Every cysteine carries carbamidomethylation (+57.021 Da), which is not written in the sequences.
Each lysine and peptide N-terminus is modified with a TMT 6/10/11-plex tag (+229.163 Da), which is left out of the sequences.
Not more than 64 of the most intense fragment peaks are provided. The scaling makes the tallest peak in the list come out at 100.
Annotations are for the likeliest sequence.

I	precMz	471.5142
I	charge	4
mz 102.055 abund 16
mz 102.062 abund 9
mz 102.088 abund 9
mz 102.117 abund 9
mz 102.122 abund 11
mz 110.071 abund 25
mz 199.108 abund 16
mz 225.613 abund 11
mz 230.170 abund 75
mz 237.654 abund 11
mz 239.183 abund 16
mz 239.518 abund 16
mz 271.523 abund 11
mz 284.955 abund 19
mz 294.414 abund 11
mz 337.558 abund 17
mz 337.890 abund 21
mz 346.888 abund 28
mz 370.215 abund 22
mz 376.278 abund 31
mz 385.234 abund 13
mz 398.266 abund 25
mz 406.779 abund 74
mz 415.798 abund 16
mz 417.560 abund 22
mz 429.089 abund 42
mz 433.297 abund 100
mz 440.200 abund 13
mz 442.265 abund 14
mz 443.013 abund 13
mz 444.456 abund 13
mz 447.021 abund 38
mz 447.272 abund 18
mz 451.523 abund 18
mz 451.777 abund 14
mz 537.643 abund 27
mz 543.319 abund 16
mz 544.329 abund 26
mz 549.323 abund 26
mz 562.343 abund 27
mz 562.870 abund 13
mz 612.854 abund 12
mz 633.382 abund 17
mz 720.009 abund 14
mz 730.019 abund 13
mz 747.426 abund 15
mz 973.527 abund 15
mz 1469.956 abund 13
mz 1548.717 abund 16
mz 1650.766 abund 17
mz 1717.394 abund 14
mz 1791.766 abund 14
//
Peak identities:
376.278 → y1
433.297 → y2
562.343 → y3
633.382 → y4
747.426 → y5
973.527 → y7
417.560 → b6+++
544.329 → y3-H2O
406.779 → b3-H3PO4++
447.021 → parent-H3PO4++++
102.055 → E immonium
230.170 → intact tag
447.272 → parent-H3PO4++++ isotope
First choice: RKS(+79.97)PENAEGK 99%
Mods: phosphorylation on S3; Formula: C69[13C]12H139N19[15N]3O26P; Intensity explained: 43%; Bonds covered: 6 of 9; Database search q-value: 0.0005; Species: Rattus norvegicus; Measured neutral mass: 1882.028 Da

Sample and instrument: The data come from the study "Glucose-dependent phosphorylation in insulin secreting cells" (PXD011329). The sample was prepared from Rattus norvegicus. Conditions of this sample: strain: INS-1E; material: cell lysate; medium: Krebs-Ringer bicarbonate HEPES buffer; extract: TiO2 phosphopeptide-enriched; multiplexed conditions: high glucose 16.7 mM and low glucose 2.5 mM at 5, 30 and 60 min. The peptides result from digestion with trypsin. Run on LTQ Orbitrap Elite.